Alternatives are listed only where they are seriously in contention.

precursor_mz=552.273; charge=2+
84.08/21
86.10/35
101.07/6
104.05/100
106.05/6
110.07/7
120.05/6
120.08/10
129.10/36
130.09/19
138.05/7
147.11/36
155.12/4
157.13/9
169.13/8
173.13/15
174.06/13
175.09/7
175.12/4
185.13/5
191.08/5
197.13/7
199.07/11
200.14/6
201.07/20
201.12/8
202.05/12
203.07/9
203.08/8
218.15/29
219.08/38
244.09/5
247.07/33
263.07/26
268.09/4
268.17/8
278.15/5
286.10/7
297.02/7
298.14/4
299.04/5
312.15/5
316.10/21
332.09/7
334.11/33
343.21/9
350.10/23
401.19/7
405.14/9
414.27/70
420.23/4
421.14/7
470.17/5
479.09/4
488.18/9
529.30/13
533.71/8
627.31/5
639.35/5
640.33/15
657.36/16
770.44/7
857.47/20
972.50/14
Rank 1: MDSLQDPVAK, almost certain, 99%
Modifications: none | Elemental formula: C46H78N12O17S | Monoisotopic mass: 1102.5329 Da | Matched intensity: 67% | Protein's organism: Caulobacter vibrioides | Neutral mass: 1102.531 Da | Cleavage: one end was not made by the enzyme
Fragment ions: 147.11 -> y1, 218.15 -> y2, 414.27 -> y4, 529.30 -> y5, 657.36 -> y6, 770.44 -> y7, 857.47 -> y8, 972.50 -> y9, 247.07 -> b2, 334.11 -> b3, 129.10 -> y1-H2O, 130.09 -> y1-NH3, 200.14 -> y2-H2O, 201.12 -> y2-NH3, 639.35 -> y6-H2O, 640.33 -> y6-NH3, 316.10 -> b3-H2O, 219.08 -> a2, 169.13 -> internal-PV-CO, 197.13 -> internal-PV, 203.07 -> internal-DS, 244.09 -> internal-QD, 268.17 -> internal-PVA, 312.15 -> internal-DPV, 84.08 -> imm K-NH3, 86.10 -> imm L/I, 101.07 -> imm Q, 104.05 -> imm M

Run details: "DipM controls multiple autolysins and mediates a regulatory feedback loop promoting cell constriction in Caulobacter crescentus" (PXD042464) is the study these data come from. Sample origin: Caulobacter vibrioides. The digest was prepared with trypsin. Fragmentation was carried out by HCD, with Q Exactive Plus as the instrument.